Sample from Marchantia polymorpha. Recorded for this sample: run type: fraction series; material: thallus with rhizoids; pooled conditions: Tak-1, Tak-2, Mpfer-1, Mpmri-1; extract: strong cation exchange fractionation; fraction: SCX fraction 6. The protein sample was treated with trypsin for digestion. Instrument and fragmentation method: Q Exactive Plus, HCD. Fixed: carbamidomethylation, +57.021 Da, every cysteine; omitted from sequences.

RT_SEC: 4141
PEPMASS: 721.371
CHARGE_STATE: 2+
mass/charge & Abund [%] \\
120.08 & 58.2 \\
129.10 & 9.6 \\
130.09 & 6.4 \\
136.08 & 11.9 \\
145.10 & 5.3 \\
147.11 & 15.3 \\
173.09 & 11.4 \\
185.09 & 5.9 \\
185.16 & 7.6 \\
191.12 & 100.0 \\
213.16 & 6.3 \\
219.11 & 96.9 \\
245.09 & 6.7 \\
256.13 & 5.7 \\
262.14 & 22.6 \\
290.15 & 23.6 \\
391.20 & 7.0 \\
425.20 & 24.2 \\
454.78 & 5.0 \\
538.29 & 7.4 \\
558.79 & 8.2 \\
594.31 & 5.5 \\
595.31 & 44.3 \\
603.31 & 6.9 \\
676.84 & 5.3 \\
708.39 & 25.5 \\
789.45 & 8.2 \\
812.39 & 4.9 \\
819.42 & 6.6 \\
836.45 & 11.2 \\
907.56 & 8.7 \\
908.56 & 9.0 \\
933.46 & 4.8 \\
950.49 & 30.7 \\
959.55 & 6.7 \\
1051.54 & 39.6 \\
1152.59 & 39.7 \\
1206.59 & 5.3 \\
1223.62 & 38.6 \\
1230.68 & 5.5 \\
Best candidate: AFATTNQLGLYDK, very strong, 99%
Mods: none | Monoisotopic mass: 1440.7249 Da | Matched intensity: 88% | Precursor neutral mass: 1440.727 Da
Assignments: 147.11 is y1, 262.14 is y2, 425.20 is y3, 538.29 is y4, 595.31 is y5, 708.39 is y6, 836.45 is y7, 950.49 is y8, 1051.54 is y9, 1152.59 is y10, 1223.62 is y11, 219.11 is b2, 290.15 is b3, 391.20 is b4, 129.10 is y1-H2O, 130.09 is y1-NH3, 819.42 is y7-NH3, 933.46 is y8-NH3, 1206.59 is y11-NH3, 603.31 is y11-H2O^2, 676.84 is y12-H2O^2, 191.12 is a2, 145.10 is internal AT-CO, 173.09 is internal AT, 120.08 is F immonium, 136.08 is Y immonium